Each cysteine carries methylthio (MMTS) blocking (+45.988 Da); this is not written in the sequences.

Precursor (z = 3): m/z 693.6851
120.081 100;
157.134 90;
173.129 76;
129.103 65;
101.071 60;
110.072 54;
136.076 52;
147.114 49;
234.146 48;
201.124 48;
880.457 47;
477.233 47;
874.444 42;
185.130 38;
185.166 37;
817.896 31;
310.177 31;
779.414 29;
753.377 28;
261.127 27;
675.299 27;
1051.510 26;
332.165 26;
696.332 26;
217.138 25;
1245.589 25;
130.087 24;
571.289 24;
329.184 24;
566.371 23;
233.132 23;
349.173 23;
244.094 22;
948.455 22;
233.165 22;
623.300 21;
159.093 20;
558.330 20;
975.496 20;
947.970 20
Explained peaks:
147.114 → y(1) +K
234.146 → y(2) +S
571.289 → y(5) +AEH
975.496 → y(9)
696.332 → y(14) 2+
201.124 → b(2) +SL
329.184 → b(3) +Q
129.103 → y(1)-H2O
130.087 → y(1)-NH3
173.129 → a(2)
101.071 → imm. Q
110.072 → imm. H
120.081 → imm. F
Interpretation: SLQFLVTGNGSSGFLAEHSK [good, 90%]
Mods: none | Calculated monoisotopic mass: 2078.0433 Da | Intensity explained: 42% | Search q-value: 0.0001 | Taxon: Saccharomyces cerevisiae | Measured neutral mass: 2078.033 Da

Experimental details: The biological material was derived from Saccharomyces cerevisiae. Conditions of this sample: material: mitochondria; method: Orbitrap Exploris 480, DDA positive mode. Proteins were subjected to digestion with trypsin.